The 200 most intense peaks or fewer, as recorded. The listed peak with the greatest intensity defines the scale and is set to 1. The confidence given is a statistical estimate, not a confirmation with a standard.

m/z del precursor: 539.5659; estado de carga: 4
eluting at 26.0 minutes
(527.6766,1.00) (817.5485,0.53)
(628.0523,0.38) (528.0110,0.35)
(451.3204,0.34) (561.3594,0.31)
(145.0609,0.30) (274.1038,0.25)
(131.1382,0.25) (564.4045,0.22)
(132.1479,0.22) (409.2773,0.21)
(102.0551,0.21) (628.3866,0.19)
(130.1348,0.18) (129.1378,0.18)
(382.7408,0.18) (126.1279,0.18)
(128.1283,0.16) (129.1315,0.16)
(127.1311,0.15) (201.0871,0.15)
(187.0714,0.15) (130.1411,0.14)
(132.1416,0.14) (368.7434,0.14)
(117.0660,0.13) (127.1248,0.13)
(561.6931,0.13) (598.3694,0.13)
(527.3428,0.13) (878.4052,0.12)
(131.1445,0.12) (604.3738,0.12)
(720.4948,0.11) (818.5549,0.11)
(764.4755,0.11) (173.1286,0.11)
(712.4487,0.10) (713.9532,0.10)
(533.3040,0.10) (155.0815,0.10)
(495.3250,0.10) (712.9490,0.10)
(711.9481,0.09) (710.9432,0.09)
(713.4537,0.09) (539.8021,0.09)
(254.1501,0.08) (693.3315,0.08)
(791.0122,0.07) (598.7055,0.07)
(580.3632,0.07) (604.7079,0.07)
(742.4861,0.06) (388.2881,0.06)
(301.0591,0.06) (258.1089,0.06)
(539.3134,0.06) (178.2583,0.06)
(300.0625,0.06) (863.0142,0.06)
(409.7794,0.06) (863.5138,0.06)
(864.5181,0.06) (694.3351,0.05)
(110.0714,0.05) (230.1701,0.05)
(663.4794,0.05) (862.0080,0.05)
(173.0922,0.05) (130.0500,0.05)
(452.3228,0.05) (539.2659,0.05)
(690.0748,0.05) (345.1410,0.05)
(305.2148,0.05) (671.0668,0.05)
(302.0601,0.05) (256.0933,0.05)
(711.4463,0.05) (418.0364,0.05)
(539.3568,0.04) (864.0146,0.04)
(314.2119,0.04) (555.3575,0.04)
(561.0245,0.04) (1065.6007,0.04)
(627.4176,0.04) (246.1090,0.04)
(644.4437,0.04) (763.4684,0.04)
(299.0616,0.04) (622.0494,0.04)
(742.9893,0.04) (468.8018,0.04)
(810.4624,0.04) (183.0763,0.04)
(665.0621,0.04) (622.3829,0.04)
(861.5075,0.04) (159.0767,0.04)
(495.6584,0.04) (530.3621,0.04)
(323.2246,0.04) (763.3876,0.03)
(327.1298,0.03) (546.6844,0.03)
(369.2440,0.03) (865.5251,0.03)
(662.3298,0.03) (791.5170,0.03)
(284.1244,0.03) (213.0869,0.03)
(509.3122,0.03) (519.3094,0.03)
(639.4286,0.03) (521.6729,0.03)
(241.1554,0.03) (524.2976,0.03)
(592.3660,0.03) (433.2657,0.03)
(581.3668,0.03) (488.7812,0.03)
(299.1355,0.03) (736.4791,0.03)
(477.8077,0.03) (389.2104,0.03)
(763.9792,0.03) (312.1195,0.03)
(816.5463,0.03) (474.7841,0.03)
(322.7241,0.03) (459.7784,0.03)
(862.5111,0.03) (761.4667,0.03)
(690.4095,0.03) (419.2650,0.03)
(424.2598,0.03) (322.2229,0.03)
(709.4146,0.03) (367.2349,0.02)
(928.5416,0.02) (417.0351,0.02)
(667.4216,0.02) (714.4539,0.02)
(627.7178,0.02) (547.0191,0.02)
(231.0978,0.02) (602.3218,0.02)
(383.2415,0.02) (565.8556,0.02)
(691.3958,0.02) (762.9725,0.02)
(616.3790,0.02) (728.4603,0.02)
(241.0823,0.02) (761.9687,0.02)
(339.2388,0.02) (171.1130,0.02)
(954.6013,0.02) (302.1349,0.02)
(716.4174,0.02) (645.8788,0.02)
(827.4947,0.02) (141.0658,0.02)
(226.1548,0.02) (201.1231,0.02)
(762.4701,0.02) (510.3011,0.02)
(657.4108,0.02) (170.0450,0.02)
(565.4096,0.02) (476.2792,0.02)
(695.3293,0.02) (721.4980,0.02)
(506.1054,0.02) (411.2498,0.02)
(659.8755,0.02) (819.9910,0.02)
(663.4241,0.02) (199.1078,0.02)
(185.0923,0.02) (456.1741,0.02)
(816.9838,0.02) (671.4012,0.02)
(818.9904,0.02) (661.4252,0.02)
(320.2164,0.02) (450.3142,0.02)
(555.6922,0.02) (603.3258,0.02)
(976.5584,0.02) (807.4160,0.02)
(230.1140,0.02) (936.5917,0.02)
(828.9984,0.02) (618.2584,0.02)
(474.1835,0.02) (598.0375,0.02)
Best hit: SGEAETPPK[TMTpro]HPGVLK[TMTpro] [high]
PTMs: a TMTpro tag on K9 and a TMTpro tag on K15
Chemical formula: C84[13C]14H161N21[15N]4O28
Theoretical neutral mass: 2154.2294 Da
Error: +2.4 ppm
Cleavages seen: 13 of 14
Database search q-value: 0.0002
Protein: BAG family molecular chaperone regulator 3 (Bag3, Q9JLV1)
Protein's organism: Mus musculus
Measured neutral mass: 2154.234 Da
Residues whose order the peaks leave open: P8-K9
Explained peaks:
E immonium	102.0551
H immonium	110.0714
a2	117.0660
reporter ion	126.1279
reporter ion	127.1248
reporter ion	127.1311
reporter ion	128.1283
reporter ion	129.1315
reporter ion	129.1378
reporter ion	130.1348
reporter ion	130.1411
reporter ion	131.1382
reporter ion	131.1445
reporter ion	132.1416
reporter ion	132.1479
b2	145.0609
PG internal	155.0815
GE-CO internal	159.0767
TP-CO internal	171.1130
EA-CO internal	173.0922
EA-H2O internal	183.0763
GE internal	187.0714
TP internal	199.1078
EA internal	201.0871
ET-H2O internal	213.0869
ET internal	231.0978
a3	246.1090
PGV internal	254.1501
b3-H2O	256.0933
GEA internal	258.1089
b3	274.1038
AET-H2O internal	284.1244
AET internal	302.1349
cleaved tag	305.2148
b4-H2O	327.1298
b4	345.1410
PGVL internal	367.2349
y5^2	409.2773
y5^2 13C	409.7794
y1	451.3204
y1 13C	452.3228
b5-H2O	456.1741
b5	474.1835
y6^2	477.8077
y8^3	495.3250
y8^3 13C	495.6584
y9^3	527.6766
y9^3 13C	528.0110
PK[TMTpro] internal	530.3621
y10^3	561.3594
y10^3 13C	561.6931
y2	564.4045
y2 13C	565.4096
y11^3	604.3738
y11^3 13C	604.7079
PPK[TMTpro] internal	627.4176
y12^3	628.0523
y12^3 13C	628.3866
y3	663.4794
PK[TMTpro]H internal	667.4216
y13^3	671.0668
y13^3 13C	671.4012
y14^3	690.0748
y14^3 13C	690.4095
y4	720.4948
y4 13C	721.4980
TPPK[TMTpro] internal	728.4603
y8^2	742.4861
y8^2 13C	742.9893
PPK[TMTpro]H internal	764.4755
y9^2	791.0122
y9^2 13C	791.5170
y5	817.5485
y5 13C	818.5549
y6	954.6013

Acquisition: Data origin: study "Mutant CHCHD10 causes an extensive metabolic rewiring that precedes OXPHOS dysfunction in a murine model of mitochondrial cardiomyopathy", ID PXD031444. The biological material was derived from Mus musculus. Recorded for this sample: material: heart. The proteins were cleaved with trypsin. Instrument used: Orbitrap Fusion Lumos. Fragmentation used: HCD.